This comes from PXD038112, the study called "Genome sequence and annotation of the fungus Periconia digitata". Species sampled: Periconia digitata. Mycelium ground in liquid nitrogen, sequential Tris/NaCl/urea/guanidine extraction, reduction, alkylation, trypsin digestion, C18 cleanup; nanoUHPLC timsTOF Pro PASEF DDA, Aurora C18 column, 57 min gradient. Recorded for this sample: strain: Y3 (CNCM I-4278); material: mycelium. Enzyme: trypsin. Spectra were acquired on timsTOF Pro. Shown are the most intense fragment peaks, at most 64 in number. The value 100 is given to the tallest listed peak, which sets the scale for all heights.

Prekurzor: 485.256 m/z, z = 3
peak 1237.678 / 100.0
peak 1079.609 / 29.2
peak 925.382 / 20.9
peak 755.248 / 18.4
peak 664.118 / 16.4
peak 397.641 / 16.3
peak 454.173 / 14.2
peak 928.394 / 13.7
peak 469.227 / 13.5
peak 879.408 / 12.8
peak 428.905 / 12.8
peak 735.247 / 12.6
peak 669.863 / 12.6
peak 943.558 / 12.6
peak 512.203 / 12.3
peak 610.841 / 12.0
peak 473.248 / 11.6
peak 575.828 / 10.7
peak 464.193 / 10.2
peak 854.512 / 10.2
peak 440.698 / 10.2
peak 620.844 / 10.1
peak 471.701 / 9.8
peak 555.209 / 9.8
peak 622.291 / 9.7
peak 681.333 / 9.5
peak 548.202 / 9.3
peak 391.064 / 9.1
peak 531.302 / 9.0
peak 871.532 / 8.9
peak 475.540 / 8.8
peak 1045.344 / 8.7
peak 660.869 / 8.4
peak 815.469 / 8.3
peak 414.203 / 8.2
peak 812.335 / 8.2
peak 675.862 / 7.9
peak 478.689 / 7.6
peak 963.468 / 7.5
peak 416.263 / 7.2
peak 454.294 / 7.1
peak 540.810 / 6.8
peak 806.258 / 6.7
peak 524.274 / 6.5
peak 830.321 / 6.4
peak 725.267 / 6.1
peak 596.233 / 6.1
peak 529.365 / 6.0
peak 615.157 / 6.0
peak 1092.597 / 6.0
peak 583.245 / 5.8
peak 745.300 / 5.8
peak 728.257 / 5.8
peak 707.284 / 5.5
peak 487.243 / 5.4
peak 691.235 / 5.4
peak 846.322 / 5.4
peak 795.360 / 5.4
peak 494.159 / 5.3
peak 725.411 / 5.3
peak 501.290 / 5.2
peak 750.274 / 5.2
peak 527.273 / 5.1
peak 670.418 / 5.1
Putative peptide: DTSAHAGDGLIGLVK (almost certain, 99%)
Mods: none
Formula: C62H104N18O22
Intensity explained: 33%
Bonds covered: 7 of 14
Protein match: MIF4G domain-containing protein (PDIGIT_LOCUS7203, A0A9W4UEC4)
Residues: 367-381
Taxon: Periconia digitata
Residues the ladder does not order: G7-L10, I11-K15
Peak identities: b5 512.203, y5 529.365, y11-H2O^2 531.302, y12^2 575.828, b6 583.245, y14-H2O^2 660.869, y14^2 669.863, y9 871.532, b10 925.382, y11 1079.609, y13 1237.678